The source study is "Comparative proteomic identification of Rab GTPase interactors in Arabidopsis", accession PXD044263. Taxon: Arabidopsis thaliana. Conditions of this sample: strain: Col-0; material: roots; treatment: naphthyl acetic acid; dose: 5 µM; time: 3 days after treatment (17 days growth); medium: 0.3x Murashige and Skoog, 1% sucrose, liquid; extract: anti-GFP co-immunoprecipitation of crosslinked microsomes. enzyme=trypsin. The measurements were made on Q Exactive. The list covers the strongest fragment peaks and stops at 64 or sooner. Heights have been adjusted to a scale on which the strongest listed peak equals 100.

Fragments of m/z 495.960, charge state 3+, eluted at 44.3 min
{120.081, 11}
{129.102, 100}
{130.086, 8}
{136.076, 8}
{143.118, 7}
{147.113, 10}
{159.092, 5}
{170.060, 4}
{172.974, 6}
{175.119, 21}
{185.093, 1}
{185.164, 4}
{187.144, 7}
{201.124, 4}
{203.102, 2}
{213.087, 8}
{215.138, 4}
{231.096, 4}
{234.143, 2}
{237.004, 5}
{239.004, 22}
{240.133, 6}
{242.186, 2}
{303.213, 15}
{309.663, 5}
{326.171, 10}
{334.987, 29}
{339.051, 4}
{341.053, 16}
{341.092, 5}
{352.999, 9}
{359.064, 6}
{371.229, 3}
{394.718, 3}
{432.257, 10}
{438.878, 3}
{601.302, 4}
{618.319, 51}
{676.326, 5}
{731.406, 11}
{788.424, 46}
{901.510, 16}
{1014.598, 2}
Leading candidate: LKETLLGLGEEKR
Conf.: 98%
PTMs: none; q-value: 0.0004; Measured neutral mass: 1484.858 Da; Order taken from the database: L1-K2, G9-E10
Assignments: 175.119 is y1 | 242.186 is b2 | 303.213 is y2 | 309.663 is y5^2 | 371.229 is b3 | 394.718 is y7^2 | 432.257 is y3 | 601.302 is y5-17 | 618.319 is y5 | 731.406 is y6 | 788.424 is y7 | 901.510 is y8 | 1014.598 is y9